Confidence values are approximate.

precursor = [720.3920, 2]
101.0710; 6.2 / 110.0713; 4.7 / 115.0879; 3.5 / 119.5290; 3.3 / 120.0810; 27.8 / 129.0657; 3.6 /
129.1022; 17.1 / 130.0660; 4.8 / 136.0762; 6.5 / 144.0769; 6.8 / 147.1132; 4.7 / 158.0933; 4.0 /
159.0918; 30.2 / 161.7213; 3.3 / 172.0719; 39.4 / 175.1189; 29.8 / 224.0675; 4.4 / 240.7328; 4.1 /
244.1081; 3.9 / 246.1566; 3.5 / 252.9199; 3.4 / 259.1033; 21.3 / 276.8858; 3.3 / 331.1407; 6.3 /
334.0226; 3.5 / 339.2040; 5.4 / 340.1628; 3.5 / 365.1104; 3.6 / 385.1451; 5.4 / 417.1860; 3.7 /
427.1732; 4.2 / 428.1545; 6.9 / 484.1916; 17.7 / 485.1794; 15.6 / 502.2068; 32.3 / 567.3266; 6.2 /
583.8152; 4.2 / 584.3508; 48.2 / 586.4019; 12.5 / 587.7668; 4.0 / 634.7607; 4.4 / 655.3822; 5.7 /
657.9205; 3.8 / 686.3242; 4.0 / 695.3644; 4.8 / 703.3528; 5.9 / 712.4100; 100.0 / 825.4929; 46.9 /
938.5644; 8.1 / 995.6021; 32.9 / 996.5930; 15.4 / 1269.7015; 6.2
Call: (carb)-QSWGLLGAPIQAR [0.99]
Elemental formula: C64H102N20O18; Error: +0.9 ppm; Explained intensity: 73%; Taxon: Homo sapiens; Order not shown by the fragments: P9-Q11
Fragment assignments: [(101.07, "Imm-Q"), (129.07, "int. GA"), (144.08, "a1"), (158.09, "y1-NH3"), (159.09, "Imm-W"), (172.07, "b1"), (175.12, "y1"), (244.11, "int. WG"), (246.16, "y2"), (259.10, "b2"), (331.14, "int. SWG"), (339.20, "int. PIQ"), (417.19, "a3"), (427.17, "b3-H2O"), (428.15, "b3-NH3"), (484.19, "b4-H2O"), (485.18, "b4-NH3"), (502.21, "b4"), (567.33, "y5-NH3"), (584.35, "y5"), (655.38, "y6"), (712.41, "y7"), (825.49, "y8"), (995.60, "y10")]

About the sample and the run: Source organism: Homo sapiens. Recorded for this sample: material: lung tissue; clinical group: lung squamous cell carcinoma tumor; method: label-free LC-MS/MS, Q Exactive, basic reversed-phase fractionation; fraction: bRPLC fraction 09. Enzymatic digestion was performed using trypsin. Fragmentation method: HCD.